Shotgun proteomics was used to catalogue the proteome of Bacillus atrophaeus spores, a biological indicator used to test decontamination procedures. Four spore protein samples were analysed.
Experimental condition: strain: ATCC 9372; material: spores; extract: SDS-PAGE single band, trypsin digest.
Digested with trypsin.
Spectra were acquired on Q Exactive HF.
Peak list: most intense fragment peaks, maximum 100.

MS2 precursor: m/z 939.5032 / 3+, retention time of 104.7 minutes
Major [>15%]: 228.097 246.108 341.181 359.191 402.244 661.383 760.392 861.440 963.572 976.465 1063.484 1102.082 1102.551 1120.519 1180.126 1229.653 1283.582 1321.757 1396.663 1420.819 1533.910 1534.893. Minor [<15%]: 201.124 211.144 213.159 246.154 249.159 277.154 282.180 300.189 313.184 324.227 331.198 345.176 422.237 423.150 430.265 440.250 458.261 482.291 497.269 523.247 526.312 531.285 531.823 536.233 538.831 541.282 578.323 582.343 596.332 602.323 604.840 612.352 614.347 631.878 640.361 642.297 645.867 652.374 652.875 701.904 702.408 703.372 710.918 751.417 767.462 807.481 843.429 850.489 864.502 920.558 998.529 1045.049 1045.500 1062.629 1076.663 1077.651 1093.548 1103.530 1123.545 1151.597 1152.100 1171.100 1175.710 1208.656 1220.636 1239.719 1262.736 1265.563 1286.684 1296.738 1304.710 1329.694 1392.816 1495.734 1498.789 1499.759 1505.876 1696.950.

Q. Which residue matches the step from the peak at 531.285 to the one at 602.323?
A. Between the peaks lies a gap of 71.038, matching alanine (A), for which the residue mass is 71.037.

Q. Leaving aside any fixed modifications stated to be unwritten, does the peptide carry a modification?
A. Negative.

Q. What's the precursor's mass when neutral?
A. A neutral mass of 2815.488 Da follows from (m/z − 1.00728) × 3.

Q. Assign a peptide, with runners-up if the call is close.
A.
- SASIVGVNNRPLLVLYGSDTGTAEGVAR - confident, 99%

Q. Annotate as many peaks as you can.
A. 201.124 internal SI; 211.144 internal PL; 213.159 internal IV; 228.097 b3-H2O; 246.108 b3; 246.154 y2; 249.159 internal LY-CO; 277.154 internal LY; 282.180 internal SIV-H2O; 300.189 internal SIV; 324.227 internal PLL; 331.198 a4; 341.181 b4-H2O; 359.191 b4; 402.244 y4; 423.150 internal YGSD; 430.265 a5; 440.250 b5-H2O; 458.261 b5; 497.269 b6-H2O; 523.247 y11-H2O 2+; 531.285 y5; 596.332 b7-H2O; 602.323 y6; 604.840 b12 2+; 614.347 b7; 642.297 y13 2+; 652.374 b13-H2O 2+; 652.875 b13-NH3 2+; 661.383 b13 2+; 701.904 b14-H2O 2+; 702.408 b14-NH3 2+; 703.372 y7; 710.918 b14 2+; 760.392 y8; 767.462 b15 2+; 843.429 y9-H2O; 861.440 y9; 976.465 y10; 998.529 b10; 1045.049 y20 2+; 1045.500 y11-H2O; 1063.484 y11; 1093.548 y21-NH3 2+; 1102.082 y21 2+; 1120.519 y12; 1151.597 y22 2+; 1152.100 y22 2+ iso1; 1171.100 y23-H2O 2+; 1180.126 y23 2+; 1208.656 b12; 1220.636 y24-H2O 2+; 1229.653 y24 2+; 1265.563 y13-H2O; 1283.582 y13; 1304.710 b13-NH3; 1321.757 b13; 1329.694 y26 2+; 1396.663 y14; 1420.819 b14; 1495.734 y15; 1533.910 b15; 1696.950 b16